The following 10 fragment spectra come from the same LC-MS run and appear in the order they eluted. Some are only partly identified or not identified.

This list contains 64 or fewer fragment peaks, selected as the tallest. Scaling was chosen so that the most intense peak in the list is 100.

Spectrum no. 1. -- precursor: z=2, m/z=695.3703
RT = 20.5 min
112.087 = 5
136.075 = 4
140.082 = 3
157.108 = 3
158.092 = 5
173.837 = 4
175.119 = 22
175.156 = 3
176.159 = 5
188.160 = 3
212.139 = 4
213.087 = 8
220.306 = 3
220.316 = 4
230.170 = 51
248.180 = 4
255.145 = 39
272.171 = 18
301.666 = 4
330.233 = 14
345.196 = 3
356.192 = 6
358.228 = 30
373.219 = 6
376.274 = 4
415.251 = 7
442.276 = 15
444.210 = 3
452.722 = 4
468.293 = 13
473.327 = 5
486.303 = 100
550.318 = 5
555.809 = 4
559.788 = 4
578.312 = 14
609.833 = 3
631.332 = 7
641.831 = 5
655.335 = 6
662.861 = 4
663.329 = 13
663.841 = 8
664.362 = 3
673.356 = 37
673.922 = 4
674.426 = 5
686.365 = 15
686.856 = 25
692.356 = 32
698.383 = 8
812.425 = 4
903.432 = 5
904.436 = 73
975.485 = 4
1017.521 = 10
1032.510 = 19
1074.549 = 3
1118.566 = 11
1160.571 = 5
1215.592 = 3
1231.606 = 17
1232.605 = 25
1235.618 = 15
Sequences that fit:
- [TMT6plex]-QGYNPDLTPR | 0.99
Chemical formula: C58[13C]4H97N16[15N]O19 | Calculated monoisotopic mass: 1388.7251 Da | Error: +0.7 ppm | Residues the ladder does not order: P5-D6
What each peak is:
112.087 → imm R-NH3
136.075 → imm Y
157.108 → y1-H2O
158.092 → y1-NH3
175.119 → y1
213.087 → internal-PD
230.170 → intact tag
255.145 → y2-NH3
272.171 → y2
330.233 → a1
356.192 → y3-NH3
358.228 → b1
373.219 → y3
415.251 → b2
468.293 → y4-H2O
486.303 → y4
550.318 → a3
578.312 → b3
664.362 → a4
686.365 → parent-H2O++
686.856 → parent-NH3++
692.356 → b4
698.383 → y6
812.425 → y7
904.436 → b6
975.485 → y8
1017.521 → b7
1032.510 → y9
1118.566 → b8

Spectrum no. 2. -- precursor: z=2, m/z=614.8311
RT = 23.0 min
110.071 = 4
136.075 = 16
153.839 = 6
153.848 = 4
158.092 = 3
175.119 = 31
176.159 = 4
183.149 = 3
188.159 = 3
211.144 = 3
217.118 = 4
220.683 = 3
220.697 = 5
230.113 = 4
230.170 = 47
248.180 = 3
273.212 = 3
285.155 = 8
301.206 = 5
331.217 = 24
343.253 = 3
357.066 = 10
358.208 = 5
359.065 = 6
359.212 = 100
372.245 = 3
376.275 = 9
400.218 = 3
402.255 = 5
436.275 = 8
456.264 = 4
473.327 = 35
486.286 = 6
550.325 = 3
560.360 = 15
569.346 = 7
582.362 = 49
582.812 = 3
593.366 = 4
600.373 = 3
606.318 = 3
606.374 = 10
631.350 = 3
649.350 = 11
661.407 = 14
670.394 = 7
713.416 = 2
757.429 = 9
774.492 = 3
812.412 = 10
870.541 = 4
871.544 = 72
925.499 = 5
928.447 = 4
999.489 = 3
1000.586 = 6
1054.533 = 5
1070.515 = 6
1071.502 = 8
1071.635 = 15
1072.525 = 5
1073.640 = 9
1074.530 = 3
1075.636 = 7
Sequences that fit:
- [TMT6plex]-AANYYLER | 0.99
Chemical formula: C53[13C]4H86N13[15N]O16 | Calculated monoisotopic mass: 1227.6451 Da | Error: +2.1 ppm | Residues the ladder does not order: none
What each peak is:
136.075 → imm Y
158.092 → y1-NH3
175.119 → y1
230.170 → intact tag
273.212 → a1
301.206 → b1
372.245 → b2
400.218 → y3-NH3
486.286 → b3
606.318 → parent-NH3++
649.350 → b4
812.412 → b5
925.499 → b6
928.447 → y7
1054.533 → b7

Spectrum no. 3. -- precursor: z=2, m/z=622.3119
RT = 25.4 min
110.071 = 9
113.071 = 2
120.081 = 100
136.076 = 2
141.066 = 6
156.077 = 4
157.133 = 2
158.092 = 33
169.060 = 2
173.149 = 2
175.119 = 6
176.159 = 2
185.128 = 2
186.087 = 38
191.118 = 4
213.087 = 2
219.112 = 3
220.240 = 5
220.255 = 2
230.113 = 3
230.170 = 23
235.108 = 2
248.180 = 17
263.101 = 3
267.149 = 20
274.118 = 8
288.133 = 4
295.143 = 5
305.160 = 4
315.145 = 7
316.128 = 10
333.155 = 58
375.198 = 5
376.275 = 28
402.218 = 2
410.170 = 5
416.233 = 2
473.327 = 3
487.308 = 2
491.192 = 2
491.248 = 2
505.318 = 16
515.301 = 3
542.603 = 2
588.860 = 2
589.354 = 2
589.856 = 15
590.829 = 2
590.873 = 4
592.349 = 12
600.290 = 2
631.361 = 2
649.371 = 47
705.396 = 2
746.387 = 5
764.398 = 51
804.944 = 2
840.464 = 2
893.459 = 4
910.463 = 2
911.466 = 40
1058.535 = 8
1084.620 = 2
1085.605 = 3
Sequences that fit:
- NAFFDGSEK[TMT6plex] | 0.99
Chemical formula: C53[13C]4H83N12[15N]O18 | Calculated monoisotopic mass: 1242.6084 Da | Error: +0.7 ppm | Residues the ladder does not order: N1-A2
What each peak is:
120.081 → imm F
158.092 → a2
169.060 → b2-NH3
186.087 → b2
191.118 → internal-AF-CO
219.112 → internal-AF
230.170 → intact tag
235.108 → internal-FD-CO
263.101 → internal-FD
267.149 → internal-FF-CO
295.143 → internal-FF
305.160 → a3
315.145 → b3-H2O
316.128 → b3-NH3
333.155 → b3
376.275 → y1
410.170 → internal-FFD
487.308 → y2-H2O
505.318 → y2
592.349 → y3
631.361 → y4-H2O
649.371 → y4
746.387 → y5-H2O
764.398 → y5
893.459 → y6-H2O
911.466 → y6
1058.535 → y7

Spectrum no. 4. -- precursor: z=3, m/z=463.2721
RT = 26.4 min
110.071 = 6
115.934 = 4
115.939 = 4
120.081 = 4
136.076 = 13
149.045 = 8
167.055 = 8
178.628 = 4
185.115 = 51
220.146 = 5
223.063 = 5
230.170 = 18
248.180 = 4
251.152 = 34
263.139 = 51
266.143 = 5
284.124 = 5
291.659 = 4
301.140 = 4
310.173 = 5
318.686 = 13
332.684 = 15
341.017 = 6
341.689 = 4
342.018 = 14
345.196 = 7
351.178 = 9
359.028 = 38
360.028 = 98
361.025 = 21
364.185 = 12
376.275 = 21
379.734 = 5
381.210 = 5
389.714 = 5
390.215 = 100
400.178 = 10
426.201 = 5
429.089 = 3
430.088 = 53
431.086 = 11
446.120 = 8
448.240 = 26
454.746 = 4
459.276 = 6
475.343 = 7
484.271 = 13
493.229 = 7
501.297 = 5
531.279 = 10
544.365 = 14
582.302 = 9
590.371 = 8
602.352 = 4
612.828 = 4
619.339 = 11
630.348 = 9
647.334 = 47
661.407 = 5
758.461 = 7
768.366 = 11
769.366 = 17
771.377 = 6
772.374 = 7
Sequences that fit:
- [TMT6plex]-GPM[Oxidation]VPADVK[TMT6plex] | 0.80
What each peak is:
230.170 → intact tag
376.275 → y1
379.734 → y5++
475.343 → y2
531.279 → b3
590.371 → y3
602.352 → a4
630.348 → b4
661.407 → y4
758.461 → y5

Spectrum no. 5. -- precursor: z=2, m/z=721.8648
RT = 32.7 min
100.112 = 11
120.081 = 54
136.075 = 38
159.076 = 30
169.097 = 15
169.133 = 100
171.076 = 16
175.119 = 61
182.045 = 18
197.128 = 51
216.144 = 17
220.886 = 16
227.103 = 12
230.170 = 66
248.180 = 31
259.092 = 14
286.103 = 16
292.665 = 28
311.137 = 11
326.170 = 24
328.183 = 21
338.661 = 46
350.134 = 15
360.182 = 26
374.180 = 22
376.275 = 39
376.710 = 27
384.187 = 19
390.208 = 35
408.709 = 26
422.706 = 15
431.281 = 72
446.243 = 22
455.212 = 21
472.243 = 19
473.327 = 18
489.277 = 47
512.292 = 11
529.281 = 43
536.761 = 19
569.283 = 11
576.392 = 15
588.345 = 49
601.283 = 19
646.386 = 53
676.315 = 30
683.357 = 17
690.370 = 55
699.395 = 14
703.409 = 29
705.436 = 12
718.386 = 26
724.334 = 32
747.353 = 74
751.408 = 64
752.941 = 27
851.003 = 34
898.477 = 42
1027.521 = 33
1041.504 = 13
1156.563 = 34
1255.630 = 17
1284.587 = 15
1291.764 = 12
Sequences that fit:
- [TMT6plex]-TDYDVFAPER picked at isotope +1 | 0.80
What each peak is:
120.081 → imm F
136.075 → imm Y
175.119 → y1
230.170 → intact tag
384.187 → y3-NH3
446.243 → b2
718.386 → y6
724.334 → b4
1041.504 → b7

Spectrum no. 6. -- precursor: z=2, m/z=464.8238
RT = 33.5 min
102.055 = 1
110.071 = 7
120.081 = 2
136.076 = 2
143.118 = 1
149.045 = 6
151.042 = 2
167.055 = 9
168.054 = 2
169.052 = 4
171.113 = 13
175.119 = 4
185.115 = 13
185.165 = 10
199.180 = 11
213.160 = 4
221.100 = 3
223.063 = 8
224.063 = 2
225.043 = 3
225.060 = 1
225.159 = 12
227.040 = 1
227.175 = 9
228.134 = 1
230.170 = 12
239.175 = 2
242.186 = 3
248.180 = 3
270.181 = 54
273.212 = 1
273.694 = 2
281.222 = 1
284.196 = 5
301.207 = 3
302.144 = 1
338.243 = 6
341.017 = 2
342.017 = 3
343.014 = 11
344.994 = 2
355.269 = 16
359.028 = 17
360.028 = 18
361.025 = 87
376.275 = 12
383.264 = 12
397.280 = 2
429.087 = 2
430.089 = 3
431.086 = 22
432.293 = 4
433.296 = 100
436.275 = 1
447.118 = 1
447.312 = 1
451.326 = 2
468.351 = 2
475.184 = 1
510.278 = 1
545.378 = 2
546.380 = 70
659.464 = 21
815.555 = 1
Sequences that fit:
- LGVILGK[TMT6plex] | 0.99
Chemical formula: C41[13C]4H82N9[15N]O10 | Calculated monoisotopic mass: 927.6320 Da | Error: +1.1 ppm | Residues the ladder does not order: none
What each peak is:
143.118 → a2
171.113 → b2
185.165 → internal-VI-CO
199.180 → internal-IL-CO
213.160 → internal-VI
227.175 → internal-IL
230.170 → intact tag
242.186 → a3
270.181 → b3
284.196 → internal-ILG
355.269 → a4
376.275 → y1
383.264 → b4
433.296 → y2
546.380 → y3
659.464 → y4
815.555 → y6

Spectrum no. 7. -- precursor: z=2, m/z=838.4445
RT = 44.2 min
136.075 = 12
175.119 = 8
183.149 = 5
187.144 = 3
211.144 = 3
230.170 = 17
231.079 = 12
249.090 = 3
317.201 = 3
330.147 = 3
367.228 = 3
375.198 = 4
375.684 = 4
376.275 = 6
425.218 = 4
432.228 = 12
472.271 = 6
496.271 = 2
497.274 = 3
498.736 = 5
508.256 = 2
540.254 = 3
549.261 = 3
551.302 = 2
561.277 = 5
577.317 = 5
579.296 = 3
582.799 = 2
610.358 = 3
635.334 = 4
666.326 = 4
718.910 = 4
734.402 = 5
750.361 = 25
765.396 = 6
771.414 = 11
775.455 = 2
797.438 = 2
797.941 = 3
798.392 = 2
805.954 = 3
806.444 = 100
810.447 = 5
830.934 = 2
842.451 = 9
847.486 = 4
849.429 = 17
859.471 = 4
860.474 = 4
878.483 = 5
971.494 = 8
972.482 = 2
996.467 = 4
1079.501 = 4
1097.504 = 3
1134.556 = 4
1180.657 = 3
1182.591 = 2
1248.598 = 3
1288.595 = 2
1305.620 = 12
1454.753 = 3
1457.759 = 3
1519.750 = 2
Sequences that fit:
- [TMT6plex]-SDFSVIGM[Oxidation]W[Dioxidation]K[TMT6plex] | 0.40
What each peak is:
230.170 → intact tag
317.201 → b1
376.275 → y1
432.228 → b2
551.302 → a3
577.317 → y2-NH3
579.296 → b3
666.326 → b4
734.402 → y4-CH4SO
765.396 → b5
798.392 → y4
806.444 → parent-CH4SO++
847.486 → y5-CH4SO
860.474 → b6-H2O
878.483 → b6
1180.657 → y8-CH4SO

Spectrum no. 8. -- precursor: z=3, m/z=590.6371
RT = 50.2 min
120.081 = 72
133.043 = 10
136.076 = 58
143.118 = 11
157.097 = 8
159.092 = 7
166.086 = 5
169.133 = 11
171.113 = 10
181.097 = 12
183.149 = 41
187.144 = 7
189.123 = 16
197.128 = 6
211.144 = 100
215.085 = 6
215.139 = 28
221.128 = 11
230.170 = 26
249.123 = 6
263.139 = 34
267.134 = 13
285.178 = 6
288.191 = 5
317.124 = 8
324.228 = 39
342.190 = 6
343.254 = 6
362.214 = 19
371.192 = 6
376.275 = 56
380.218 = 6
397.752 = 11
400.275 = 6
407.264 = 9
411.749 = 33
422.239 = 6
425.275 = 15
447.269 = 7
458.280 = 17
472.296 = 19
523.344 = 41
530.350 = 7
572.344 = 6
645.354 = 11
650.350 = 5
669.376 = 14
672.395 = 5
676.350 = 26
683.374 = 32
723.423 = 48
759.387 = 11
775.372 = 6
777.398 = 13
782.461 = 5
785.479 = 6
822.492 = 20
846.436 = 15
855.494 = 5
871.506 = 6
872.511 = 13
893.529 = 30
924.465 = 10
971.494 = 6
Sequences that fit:
- [TMT6plex]-IDW[Dioxidation]TFYC[Carbamidomethyl]FK[TMT6plex] | 0.90
Chemical formula: C79[13C]8H122N14[15N]2O21S | Calculated monoisotopic mass: 1768.8900 Da | Error: -0.3 ppm | Residues the ladder does not order: none
What each peak is:
120.081 → imm F
133.043 → imm C(cam)
136.076 → imm Y
159.092 → imm W
230.170 → intact tag
342.190 → y3++
343.254 → b1
376.275 → y1
458.280 → b2
523.344 → y2
676.350 → b3
683.374 → y3
759.387 → b4-H2O
777.398 → b4
846.436 → y4
924.465 → b5

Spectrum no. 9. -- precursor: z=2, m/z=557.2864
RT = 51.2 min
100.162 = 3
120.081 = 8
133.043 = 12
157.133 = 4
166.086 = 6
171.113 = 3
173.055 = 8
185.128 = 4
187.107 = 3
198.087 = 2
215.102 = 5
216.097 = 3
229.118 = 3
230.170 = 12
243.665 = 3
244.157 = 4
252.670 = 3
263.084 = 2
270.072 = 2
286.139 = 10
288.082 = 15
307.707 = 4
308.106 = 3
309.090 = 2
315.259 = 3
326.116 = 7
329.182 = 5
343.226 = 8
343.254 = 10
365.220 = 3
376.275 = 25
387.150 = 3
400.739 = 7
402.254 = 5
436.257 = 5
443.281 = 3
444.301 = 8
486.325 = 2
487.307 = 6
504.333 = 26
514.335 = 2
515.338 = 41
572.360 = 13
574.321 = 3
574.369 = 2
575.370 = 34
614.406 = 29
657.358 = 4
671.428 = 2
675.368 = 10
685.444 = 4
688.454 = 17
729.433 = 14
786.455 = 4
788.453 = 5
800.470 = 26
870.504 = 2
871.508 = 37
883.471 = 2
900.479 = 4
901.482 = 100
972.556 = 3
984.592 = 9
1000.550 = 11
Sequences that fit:
- [TMT6plex]-VNMTLC[Carbamidomethyl]F | 0.65
What each peak is:
120.081 → imm F
133.043 → imm C(cam)
166.086 → y1
230.170 → intact tag
308.106 → y2-H2O
326.116 → y2
443.281 → b2
574.321 → b3
657.358 → b4-H2O
675.368 → b4
788.453 → b5

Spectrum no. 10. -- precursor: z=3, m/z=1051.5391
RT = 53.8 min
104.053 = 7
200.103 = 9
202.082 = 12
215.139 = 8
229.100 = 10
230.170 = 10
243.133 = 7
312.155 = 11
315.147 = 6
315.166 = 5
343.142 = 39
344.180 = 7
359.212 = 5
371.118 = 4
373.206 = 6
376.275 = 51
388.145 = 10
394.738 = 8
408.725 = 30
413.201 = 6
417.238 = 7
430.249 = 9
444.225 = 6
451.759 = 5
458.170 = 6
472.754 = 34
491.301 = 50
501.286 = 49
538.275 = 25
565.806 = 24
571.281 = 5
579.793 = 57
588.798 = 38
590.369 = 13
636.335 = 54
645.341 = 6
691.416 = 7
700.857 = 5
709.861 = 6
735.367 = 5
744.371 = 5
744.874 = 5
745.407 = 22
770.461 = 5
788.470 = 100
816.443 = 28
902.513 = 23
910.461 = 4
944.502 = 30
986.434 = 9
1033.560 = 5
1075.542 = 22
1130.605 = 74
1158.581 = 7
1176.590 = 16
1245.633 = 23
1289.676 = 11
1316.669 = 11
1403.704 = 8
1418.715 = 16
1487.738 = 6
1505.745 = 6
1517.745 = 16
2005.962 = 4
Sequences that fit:
- [TMT6plex]-EAAPFAQMTLESINSADPM[Oxidation]NPTVDK[TMT6plex] picked at isotope +1 | 0.80
- [TMT6plex]-EAAPFAQMTLESINSADP[Oxidation]MNPTVDK[TMT6plex] picked at isotope +1 | 0.05
Positional isomers that this scan does not fully resolve.
What each peak is (best match):
104.053 → imm M
200.103 → internal-AQ
202.082 → internal-NS
215.139 → internal-TL
230.170 → intact tag
243.133 → internal-LE
315.166 → internal-SIN
344.180 → internal-TLE
359.212 → b1
376.275 → y1
388.145 → internal-NSAD
394.738 → y5++
413.201 → internal-PTVD
430.249 → b2
444.225 → internal-PFAQ
451.759 → y6++
491.301 → y2
501.286 → b3
590.369 → y3
691.416 → y4
745.407 → b5
770.461 → y5-H2O
788.470 → y5
816.443 → b6
902.513 → y6
944.502 → b7
1075.542 → b8
1158.581 → b9-H2O
1176.590 → b9
1289.676 → b10
1418.715 → b11
1487.738 → b12-H2O
1505.745 → b12
2005.962 → b17

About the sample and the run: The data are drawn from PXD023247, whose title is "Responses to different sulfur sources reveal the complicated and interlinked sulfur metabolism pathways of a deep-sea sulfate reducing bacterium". Organism: Oceanidesulfovibrio marinus. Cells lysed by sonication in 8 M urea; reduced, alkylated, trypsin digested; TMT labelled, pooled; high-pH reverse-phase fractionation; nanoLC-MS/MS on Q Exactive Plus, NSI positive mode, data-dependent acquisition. The sample: run type: fraction series; strain: CS1; material: cells. The digesting enzyme was trypsin. Acquisition: HCD on Q Exactive Plus.